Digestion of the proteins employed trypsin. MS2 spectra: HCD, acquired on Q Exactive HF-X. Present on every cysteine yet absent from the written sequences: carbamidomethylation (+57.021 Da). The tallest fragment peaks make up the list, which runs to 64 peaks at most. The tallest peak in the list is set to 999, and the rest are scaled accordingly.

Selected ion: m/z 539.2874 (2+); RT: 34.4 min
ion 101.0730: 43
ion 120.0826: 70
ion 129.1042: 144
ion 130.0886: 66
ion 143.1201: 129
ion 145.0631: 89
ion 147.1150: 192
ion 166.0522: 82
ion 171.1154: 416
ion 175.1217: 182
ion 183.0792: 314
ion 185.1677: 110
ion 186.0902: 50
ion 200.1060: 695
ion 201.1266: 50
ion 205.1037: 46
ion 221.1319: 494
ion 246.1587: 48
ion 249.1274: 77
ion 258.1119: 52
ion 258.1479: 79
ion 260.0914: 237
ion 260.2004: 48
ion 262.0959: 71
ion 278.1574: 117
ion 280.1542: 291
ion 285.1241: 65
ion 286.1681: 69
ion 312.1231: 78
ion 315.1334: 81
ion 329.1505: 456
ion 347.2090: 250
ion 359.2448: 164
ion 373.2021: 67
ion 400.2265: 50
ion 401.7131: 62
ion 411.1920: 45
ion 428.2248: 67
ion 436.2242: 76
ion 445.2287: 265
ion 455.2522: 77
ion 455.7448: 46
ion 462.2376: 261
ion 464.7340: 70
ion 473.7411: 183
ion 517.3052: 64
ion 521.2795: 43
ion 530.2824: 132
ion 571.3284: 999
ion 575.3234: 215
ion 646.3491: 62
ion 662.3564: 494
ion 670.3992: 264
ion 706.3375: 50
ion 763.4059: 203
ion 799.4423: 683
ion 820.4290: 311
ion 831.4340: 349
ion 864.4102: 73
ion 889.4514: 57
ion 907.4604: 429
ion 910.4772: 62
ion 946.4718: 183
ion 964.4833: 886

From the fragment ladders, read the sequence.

The precursor appears at m/z 539.2874 with charge 2+; its neutral mass is 1076.560 Da.

y ions: C-terminus first, starting mass water plus a proton (19.018):
y1 175.1217: +156.1039 = R
y2 246.1587: +71.0370 = A
y3 347.2090: +101.0503 = T
y4 462.2376: +115.0286 = D
y5 575.3234: +113.0858 = L/I
y6 662.3564: +87.0330 = S
y7 763.4059: +101.0495 = T
y8 820.4290: +57.0231 = G
y9 907.4604: +87.0314 = S
y10 964.4833: +57.0229 = G
What is left from the last y ion to MH+: 113.08 = L/I

b ladder from the N-terminus, baseline proton = 1.007:
b2 171.1154: +170.1081 = possibly A + V, or G + L/I (order not shown)
b3 258.1479: +87.0325 = S

Calculated mass 1076.546 Da; matched peptide IGSGTSLDTAR. The ladders do not distinguish L from I.

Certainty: 0.99
What each peak is:
143.1201: a2
171.1154: b2
175.1217: y1
246.1587: y2
258.1479: b3
347.2090: y3
373.2021: y7-H2O++
401.7131: y8-H2O++
445.2287: y9-H2O++
462.2376: y4
473.7411: y10-H2O++
530.2824: prec-H2O++
575.3234: y5
662.3564: y6
763.4059: y7
820.4290: y8
889.4514: y9-H2O
907.4604: y9
946.4718: y10-H2O
964.4833: y10